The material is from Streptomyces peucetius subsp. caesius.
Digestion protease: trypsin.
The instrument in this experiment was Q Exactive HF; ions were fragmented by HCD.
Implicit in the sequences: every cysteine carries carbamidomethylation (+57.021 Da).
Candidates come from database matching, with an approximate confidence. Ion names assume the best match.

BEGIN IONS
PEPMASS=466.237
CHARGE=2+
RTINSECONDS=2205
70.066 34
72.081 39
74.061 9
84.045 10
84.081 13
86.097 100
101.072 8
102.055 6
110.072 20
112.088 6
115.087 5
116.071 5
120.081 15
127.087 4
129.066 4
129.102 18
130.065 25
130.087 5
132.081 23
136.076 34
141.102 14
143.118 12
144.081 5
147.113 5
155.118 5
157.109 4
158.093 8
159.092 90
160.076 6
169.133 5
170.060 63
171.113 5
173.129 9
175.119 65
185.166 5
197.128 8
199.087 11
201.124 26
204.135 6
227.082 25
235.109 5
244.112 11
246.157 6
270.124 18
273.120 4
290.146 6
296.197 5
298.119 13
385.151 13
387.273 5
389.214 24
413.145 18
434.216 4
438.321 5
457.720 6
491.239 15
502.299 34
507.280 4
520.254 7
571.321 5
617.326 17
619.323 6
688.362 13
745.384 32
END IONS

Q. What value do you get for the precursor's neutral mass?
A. The neutral mass is 930.459 Da, from (m/z − 1.00728) × 2.

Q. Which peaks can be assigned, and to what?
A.
86.097 → L/I immonium
159.092 → W immonium
175.119 → y1
72.081 → V immonium
502.299 → y4
745.384 → y7
389.214 → y3
617.326 → y5
688.362 → y6
101.072 → internal GA-CO
158.093 → y1-NH3
112.088 → R-NH3 immonium
457.720 → parent-NH3 2+
290.146 → y2
129.066 → internal GA
273.120 → y2-NH3
157.109 → y1-H2O

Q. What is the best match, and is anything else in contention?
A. WGADIVDR
Probability: 0.99

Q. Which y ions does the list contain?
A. y1, y2, y3, y4, y5, y6 and y7.

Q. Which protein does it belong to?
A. Glycerophosphodiester phosphodiesterase family protein (OGH68_04275, A0ABY6I1K6), residues 152 to 159.

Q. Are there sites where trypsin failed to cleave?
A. Zero.

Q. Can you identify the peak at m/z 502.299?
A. m/z 502.299 is assigned as y4, that is, the last 4 residues (IVDR), charge 1+.